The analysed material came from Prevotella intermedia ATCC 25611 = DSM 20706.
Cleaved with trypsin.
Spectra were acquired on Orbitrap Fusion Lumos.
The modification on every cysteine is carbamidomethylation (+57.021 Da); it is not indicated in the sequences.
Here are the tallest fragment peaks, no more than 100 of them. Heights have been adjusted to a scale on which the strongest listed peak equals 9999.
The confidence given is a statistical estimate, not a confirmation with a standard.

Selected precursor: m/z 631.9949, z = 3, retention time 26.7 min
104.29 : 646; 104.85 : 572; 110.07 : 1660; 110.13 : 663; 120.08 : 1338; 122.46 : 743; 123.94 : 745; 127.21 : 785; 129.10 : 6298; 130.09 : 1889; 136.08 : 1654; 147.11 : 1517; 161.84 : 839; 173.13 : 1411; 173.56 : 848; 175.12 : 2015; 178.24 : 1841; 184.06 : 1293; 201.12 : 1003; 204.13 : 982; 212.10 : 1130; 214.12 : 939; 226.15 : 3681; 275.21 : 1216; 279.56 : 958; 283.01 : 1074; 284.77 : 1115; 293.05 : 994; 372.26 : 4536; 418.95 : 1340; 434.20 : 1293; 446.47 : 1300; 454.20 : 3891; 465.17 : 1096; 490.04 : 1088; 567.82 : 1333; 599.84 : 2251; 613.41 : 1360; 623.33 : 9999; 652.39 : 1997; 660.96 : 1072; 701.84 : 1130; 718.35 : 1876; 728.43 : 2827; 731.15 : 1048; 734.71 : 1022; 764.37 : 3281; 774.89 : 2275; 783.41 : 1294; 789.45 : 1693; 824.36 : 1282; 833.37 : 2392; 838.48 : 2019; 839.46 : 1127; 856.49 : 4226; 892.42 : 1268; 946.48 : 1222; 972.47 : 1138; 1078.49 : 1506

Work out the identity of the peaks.
- 147.11: y1
- 275.21: y2
- 372.26: y3
- 613.41: y5
- 728.43: y6
- 856.49: y7
- 599.84: y10++
- 824.36: b6
- 129.10: y1-H2O
- 130.09: y1-NH3
- 838.48: y7-H2O
- 839.46: y7-NH3
- 212.10: b2-CH4SO
- 454.20: b7-H2O++
- 136.08: imm Y

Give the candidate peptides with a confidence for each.
- M[Oxidation]QKYEQTLQDLQPKK	99%

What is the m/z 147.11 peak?
The peak at m/z 147.11 comes from y1, that is, the last residue (K), charge 1+.

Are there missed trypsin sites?
Yes: after K3 and K14 (2 in all).

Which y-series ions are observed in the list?
y1, y2, y3, y5, y6, y7 and y10.